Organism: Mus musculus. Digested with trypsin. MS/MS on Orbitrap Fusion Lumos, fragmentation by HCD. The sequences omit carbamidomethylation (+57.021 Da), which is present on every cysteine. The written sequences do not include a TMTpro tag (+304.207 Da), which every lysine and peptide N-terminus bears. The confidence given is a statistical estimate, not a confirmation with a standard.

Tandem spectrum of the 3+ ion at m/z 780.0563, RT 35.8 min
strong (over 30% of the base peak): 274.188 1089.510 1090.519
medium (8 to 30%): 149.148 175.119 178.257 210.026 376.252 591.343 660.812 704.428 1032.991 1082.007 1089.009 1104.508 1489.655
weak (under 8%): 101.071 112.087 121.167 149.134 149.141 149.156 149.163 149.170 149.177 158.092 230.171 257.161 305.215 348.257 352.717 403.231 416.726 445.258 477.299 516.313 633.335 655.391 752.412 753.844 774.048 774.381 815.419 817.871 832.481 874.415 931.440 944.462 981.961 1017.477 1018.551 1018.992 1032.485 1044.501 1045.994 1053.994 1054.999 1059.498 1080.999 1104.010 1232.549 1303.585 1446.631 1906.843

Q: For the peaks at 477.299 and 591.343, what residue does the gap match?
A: gap=114.044; residue=asparagine (N); residue mass=114.043

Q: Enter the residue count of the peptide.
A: Length: 17 residues.

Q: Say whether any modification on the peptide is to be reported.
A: No modification to report.

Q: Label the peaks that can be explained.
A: y1 175.119, y2 274.188, y3 403.231, y4 516.313, y6++ 416.726, y10++ 660.812, y12++ 753.844, y13++ 817.871, y14++ 874.415, y15++ 931.440, y16++ 981.961, b1 376.252, b2 477.299, b3 591.343, b4 704.428, b5 832.481, b7 1018.551, b15++ 1032.991, y1-NH3 158.092, y2-NH3 257.161, y5-NH3 655.391, y6-NH3 815.419, y7-NH3 944.462, y9-NH3 1232.549, y10-NH3 1303.585, y12-NH3 1489.655, a1 348.257, prec-H2O+++ 774.048, prec-NH3+++ 774.381, Imm-Q 101.071, Imm-R-NH3 112.087, tag ion 305.215

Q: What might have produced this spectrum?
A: ATNLQGEAQCECRLEVR - confident, 99%

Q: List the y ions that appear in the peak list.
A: y1, y2, y3, y4, y6, y10, y12, y13, y14, y15 and y16.

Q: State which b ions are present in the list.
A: b1, b2, b3, b4, b5, b7 and b15.

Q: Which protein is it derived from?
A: Myosin-binding protein C, cardiac-type (Mybpc3, O70468), residues 1251 to 1267.

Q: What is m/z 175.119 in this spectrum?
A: m/z 175.119 is identified as y1, representing the last residue (R), charge 1+.